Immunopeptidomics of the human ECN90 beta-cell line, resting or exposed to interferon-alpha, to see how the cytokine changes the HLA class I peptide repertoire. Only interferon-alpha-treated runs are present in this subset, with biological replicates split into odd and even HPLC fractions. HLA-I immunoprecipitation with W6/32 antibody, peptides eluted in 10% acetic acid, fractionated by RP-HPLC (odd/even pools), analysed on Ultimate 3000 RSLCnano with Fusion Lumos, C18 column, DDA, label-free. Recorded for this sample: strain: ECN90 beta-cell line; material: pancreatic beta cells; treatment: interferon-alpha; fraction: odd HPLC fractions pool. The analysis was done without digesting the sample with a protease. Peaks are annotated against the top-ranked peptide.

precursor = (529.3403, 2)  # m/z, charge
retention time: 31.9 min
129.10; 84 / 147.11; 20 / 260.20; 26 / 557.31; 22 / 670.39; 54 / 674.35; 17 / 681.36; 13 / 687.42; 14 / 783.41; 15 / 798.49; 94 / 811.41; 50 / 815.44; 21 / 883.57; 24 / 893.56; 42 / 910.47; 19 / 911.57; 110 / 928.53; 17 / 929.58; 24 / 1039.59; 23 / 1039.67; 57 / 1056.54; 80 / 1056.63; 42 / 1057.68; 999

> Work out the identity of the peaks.
  147.11 y1
  260.20 y2
  557.31 b5
  670.39 b6
  798.49 b7
  911.57 b8
  129.10 y1-H2O
  893.56 b8-H2O
  883.57 a8
  1057.68 p

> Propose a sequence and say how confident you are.
RIASELKLK
Reliability: 99%
Competing matches: none

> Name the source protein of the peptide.
N-acetylaspartylglutamate synthase A (RIMKLA, Q8IXN7), residues 383 to 391.

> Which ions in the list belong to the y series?
y1 and y2.

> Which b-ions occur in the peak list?
b5, b6, b7 and b8.

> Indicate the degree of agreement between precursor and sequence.
Taking 529.3400 as the calculated m/z, the error equals +0.5 ppm.